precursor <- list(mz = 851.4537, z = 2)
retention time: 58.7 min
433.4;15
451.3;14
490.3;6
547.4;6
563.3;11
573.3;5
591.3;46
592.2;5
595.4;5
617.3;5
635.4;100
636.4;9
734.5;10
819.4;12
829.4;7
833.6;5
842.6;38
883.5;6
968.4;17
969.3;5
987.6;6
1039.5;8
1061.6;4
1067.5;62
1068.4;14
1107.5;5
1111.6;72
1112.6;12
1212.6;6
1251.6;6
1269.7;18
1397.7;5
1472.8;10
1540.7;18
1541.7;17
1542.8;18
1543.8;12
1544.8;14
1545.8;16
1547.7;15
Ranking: {"(tmtpro)-QGTPMC(mmts)VPSK(tmtpro)": "very high"}
Molecular formula: C60[13C]14H126N14[15N]4O20S3 | Monoisotopic mass: 1700.8909 Da | Matched intensity: 73% | Bonds covered: 7 of 9 | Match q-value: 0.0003 | Protein: Eukaryotic translation initiation factor 5B (EIF5B, O60841) | Protein positions: 1121-1130 | Organism: Homo sapiens | Precursor neutral mass: 1700.893 Da
Fragment assignments: 635.4 is y3, 1111.6 is y7, 1067.5 is b7, 591.3 is b3, 842.6 is precursor-H2O²⁺, 1269.7 is y9, 968.4 is b6, 1068.4 is b7+i, 451.3 is y1, 1112.6 is y7+i, 819.4 is b5, 563.3 is a3, 734.5 is y4, 636.4 is y3+i, 1039.5 is a7, 883.5 is y5, 1212.6 is y8, 490.3 is b2, 547.4 is y7-H2O²⁺, 592.2 is b3+i, 573.3 is b3-H2O, 617.3 is y3-H2O, 969.3 is b6+i

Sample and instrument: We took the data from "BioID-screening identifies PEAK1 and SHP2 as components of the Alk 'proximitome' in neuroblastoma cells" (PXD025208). Species of origin: Homo sapiens. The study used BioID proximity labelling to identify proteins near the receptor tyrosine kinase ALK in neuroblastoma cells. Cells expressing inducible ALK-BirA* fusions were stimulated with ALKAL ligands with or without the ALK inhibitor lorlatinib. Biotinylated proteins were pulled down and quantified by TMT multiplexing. Recorded for this sample: strain: neuroblastoma cell line expressing inducible ALK-BirA*; material: cells; extract: streptavidin pull-down of biotinylated proteins. The digestion used trypsin. Measured on Orbitrap Fusion Lumos (CID). Fragments were measured at unit resolution, so match them within 0.5 m/z.